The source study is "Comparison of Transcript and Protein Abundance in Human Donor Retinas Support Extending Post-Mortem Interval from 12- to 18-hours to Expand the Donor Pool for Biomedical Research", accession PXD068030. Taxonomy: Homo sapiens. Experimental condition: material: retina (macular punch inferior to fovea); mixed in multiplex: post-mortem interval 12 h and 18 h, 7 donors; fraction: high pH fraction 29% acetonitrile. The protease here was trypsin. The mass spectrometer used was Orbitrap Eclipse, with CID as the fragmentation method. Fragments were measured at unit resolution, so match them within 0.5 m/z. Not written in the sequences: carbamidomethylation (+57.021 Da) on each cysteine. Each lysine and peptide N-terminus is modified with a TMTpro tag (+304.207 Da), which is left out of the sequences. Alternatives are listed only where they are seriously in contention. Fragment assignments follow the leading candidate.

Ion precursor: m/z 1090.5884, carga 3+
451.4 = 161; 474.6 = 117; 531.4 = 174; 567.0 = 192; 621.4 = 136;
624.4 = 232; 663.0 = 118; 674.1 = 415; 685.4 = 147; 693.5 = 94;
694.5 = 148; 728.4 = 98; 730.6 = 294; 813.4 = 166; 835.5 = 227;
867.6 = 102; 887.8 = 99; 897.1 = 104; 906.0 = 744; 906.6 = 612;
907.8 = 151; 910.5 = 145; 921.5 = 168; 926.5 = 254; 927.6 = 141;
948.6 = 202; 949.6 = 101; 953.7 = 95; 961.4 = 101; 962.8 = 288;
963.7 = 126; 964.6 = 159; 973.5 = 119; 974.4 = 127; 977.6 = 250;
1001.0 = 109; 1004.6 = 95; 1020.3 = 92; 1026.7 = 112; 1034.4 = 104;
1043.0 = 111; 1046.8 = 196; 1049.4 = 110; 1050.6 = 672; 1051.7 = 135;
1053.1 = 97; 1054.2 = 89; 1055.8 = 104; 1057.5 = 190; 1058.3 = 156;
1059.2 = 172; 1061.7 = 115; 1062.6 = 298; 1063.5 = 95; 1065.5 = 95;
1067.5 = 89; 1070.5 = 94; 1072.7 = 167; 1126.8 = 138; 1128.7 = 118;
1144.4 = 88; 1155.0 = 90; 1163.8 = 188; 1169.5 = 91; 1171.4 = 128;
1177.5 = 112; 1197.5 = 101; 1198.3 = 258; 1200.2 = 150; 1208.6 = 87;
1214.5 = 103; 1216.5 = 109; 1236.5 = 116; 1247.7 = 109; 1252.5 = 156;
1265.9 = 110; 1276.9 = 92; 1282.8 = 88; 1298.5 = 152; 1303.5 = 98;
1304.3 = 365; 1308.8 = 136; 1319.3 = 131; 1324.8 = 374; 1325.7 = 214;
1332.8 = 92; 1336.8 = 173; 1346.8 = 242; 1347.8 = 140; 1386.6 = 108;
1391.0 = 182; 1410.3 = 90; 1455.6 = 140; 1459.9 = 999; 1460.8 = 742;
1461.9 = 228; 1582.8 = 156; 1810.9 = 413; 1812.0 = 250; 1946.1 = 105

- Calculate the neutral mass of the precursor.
  Using (m/z − 1.00728) × 3, the mass is 3268.743 Da.

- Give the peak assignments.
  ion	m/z
y(1)	451.4
y(3)	685.4
y(4)	813.4
y(5)	926.5
y(7)	1126.8
y(9)	1324.8
y(9)^2	663.0
y(10)^2	728.4
y(13)	1810.9
y(13)^2	906.0
y(14)^2	962.8
b(5)	835.5
b(6)	948.6
b(7)	1061.7
b(9)	1247.7
b(10)	1346.8
b(10)^2	674.1
b(11)	1459.9
b(15)	1946.1
b(15)^2	973.5
b(17)^2	1072.7
b(22)^2	1336.8
b(23)^2	1410.3
b(15)-H2O^2	964.6
b(19)-H2O^2	1163.8
a(4)	693.5
y(5) M+1	927.6
b(6) M+1	949.6
y(9) M+1	1325.7
b(10) M+1	1347.8
b(11) M+1	1460.8
y(13) M+1	1812.0

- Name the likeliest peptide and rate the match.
  TDSINILADVLPEEMPTTVLQSM(ox)K
Confidence: 0.99